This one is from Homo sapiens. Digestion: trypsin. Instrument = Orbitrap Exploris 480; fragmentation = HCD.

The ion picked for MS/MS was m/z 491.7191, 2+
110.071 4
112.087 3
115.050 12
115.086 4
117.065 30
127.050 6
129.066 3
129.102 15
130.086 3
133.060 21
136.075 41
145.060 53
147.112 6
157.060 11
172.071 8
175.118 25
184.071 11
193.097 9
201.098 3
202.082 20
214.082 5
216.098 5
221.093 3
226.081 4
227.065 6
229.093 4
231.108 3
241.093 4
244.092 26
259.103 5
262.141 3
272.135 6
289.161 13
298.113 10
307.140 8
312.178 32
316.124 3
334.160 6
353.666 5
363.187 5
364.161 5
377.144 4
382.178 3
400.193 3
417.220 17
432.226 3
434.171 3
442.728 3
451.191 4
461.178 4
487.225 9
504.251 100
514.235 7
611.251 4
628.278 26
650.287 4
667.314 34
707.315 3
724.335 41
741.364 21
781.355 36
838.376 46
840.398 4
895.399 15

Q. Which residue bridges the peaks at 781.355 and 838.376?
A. The separation is 57.021, consistent with glycine (G) at residue mass 57.021.

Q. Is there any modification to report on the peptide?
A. Nope.

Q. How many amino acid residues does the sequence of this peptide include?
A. Its length is 10 residues.

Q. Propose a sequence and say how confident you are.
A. SGGGGYSQNR, probability 99%

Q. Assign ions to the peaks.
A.
  504.251 y4
  145.060 b2
  838.376 y8
  136.075 immonium Y
  724.335 y6
  781.355 y7
  667.314 y5
  117.065 a2
  175.118 y1
  202.082 b3
  417.220 y3
  895.399 y9
  289.161 y2
  115.050 internal GG
  184.071 b3-H2O
  298.113 b5-H2O
  487.225 y4-NH3
  193.097 internal GY-CO
  172.071 internal GGG
  272.135 y2-NH3
  334.160 y5²⁺
  127.050 b2-H2O
  259.103 b4
  216.098 internal SQ
  353.666 y6-H2O²⁺
  229.093 internal GGGG
  650.287 y5-NH3
  461.178 b6-H2O
  241.093 b4-H2O
  400.193 y3-NH3
  316.124 b5
  112.087 immonium R-NH3
  707.315 y6-NH3
  382.178 y7-H2O²⁺
  221.093 internal GY
  231.108 a4